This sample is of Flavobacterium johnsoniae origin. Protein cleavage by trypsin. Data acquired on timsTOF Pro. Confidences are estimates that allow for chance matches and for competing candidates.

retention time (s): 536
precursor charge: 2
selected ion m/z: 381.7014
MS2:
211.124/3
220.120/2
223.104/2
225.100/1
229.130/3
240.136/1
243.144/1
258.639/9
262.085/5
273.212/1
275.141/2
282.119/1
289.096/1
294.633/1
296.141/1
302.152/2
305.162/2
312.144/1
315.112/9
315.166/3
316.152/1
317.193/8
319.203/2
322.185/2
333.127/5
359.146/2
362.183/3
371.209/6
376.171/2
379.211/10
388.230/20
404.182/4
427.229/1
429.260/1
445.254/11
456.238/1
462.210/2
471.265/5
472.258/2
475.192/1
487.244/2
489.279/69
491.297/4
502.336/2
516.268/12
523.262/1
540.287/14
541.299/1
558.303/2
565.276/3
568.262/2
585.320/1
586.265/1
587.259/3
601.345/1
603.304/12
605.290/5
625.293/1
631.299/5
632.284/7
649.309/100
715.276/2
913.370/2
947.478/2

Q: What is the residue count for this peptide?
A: It contains 7 residues.

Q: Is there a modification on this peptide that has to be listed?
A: Yes, the peptide has carbamidomethylation on C2.

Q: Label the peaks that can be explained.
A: 317.19 y3 +AAR, 388.23 y4 +A, 489.28 y5 +T, 649.31 y6 +C[Carbamidomethyl], 229.13 y2-NH3, 371.21 y4-NH3, 471.27 y5-H2O, 472.26 y5-NH3, 631.30 y6-H2O, 632.28 y6-NH3, 316.15 y6-H2O 2+, 262.09 int C[Carbamidomethyl]T, 315.17 int TAAA

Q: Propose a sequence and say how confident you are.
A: IC[Carbamidomethyl]TAAAR [0.99]